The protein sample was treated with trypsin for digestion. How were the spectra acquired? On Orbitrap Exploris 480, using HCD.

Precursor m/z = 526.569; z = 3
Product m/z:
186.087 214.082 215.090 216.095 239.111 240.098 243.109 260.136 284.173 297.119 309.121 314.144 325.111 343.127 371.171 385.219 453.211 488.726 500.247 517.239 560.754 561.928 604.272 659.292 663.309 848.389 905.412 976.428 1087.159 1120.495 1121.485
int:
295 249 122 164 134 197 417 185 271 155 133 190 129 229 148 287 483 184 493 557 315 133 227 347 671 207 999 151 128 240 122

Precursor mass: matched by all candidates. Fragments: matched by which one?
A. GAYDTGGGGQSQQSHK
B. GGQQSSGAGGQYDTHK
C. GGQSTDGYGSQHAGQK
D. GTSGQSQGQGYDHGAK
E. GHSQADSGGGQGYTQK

B, that is, GGQQSSGAGGQYDTHK. A count of matched b and y ions gives 1 for A, 14 for B, 1 for C, 0 for D and 0 for E.

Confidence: confident, 99%
Annotation: int GQ at 186.087 | b3 at 243.109 | y2 at 284.173 | int GQQ at 314.144 | b4 at 371.171 | y3 at 385.219 | y8 2+ at 453.211 | y9 2+ at 488.726 | y4 at 500.247 | y10 2+ at 517.239 | y11 2+ at 560.754 | y12 2+ at 604.272 | y13-H2O 2+ at 659.292 | y5 at 663.309 | y7 at 848.389 | y8 at 905.412 | y11 at 1120.495